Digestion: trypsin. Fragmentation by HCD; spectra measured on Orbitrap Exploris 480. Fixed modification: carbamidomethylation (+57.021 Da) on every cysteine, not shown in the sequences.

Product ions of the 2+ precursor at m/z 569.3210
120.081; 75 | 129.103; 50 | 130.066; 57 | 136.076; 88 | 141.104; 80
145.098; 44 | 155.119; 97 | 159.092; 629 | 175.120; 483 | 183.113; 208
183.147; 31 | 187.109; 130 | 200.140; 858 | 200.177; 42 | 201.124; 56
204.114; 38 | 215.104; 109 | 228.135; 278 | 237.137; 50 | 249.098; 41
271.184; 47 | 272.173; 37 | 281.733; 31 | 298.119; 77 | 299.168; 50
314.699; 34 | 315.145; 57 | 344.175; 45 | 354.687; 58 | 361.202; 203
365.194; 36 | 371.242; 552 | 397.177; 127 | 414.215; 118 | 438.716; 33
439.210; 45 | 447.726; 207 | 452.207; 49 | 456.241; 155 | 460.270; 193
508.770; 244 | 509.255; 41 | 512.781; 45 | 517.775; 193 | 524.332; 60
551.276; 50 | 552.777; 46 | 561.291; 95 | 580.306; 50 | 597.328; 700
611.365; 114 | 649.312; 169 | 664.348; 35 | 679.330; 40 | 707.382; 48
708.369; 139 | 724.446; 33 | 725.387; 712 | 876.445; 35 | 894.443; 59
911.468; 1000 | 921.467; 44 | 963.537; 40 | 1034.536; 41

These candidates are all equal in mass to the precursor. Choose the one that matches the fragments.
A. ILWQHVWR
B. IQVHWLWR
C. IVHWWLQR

Option A, ILWQHVWR. The b and y ions that match come to 10 for A, 5 for B and 3 for C.

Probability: 99%
Peaks accounted for:
immonium W 159.09
y_1 175.12
HV internal 237.14
y_4++ 299.17
WQ internal 315.15
y_2-NH3 344.18
y_5-NH3++ 354.69
y_2 361.20
QHV internal 365.19
y_6-NH3++ 447.73
WQH internal 452.21
y_6++ 456.24
y_3 460.27
y_7++ 512.78
WQHV internal 551.28
y_4-NH3 580.31
y_4 597.33
y_5-NH3 708.37
y_5 725.39
y_6-NH3 894.44
y_6 911.47
b_7 963.54